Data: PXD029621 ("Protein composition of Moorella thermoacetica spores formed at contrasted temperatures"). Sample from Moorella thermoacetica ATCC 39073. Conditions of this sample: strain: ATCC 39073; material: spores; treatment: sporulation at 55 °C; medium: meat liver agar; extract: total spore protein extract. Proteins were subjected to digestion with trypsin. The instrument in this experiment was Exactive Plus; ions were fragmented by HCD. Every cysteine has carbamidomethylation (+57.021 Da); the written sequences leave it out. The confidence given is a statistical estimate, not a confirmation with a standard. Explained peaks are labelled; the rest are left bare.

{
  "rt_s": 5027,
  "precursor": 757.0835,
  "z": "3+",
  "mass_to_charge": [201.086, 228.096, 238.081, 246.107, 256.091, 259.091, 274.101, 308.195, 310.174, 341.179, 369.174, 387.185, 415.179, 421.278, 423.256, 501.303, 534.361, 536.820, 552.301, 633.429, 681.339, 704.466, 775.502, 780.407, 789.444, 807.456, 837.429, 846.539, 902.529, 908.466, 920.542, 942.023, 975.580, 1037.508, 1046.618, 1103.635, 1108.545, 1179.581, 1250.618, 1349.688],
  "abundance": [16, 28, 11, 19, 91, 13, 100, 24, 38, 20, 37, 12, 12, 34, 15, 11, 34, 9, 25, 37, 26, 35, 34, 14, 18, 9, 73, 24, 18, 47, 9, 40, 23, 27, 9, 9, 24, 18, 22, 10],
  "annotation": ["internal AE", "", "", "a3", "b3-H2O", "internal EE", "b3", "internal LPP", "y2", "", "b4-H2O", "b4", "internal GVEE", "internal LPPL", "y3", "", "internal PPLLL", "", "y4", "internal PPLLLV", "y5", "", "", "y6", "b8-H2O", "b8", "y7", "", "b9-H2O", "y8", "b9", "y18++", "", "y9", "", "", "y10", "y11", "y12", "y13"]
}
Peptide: DGTLPPLLLVAAAEAGVEEIYK [high]
Calculated mass: 2268.2253 Da | Bond coverage: 15 of 21 | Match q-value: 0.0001 | Precursor neutral mass: 2268.229 Da | Residues whose order the peaks leave open: D1-T3, P5-L8, Y21-K22